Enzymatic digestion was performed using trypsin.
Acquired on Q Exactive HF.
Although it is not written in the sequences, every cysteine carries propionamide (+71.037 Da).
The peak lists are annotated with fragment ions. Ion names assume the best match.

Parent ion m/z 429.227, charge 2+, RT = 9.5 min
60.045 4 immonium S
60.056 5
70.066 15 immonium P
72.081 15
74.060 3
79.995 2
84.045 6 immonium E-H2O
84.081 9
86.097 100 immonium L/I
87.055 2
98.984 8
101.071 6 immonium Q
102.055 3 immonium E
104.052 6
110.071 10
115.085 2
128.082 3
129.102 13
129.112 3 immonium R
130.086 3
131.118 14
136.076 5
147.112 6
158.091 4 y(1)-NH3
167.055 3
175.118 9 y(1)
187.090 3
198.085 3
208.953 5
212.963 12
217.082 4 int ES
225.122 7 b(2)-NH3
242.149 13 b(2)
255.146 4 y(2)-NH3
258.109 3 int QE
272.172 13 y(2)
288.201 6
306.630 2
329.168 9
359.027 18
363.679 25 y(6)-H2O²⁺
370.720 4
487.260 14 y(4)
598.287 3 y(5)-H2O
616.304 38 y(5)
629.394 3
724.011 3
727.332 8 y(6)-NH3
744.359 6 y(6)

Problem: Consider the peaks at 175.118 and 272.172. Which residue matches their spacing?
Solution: The spacing comes out at 97.054. That corresponds to proline (P), residue mass 97.053.

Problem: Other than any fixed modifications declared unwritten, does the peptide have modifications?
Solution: The answer is no.

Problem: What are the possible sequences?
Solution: IQESQPR, firm, 99%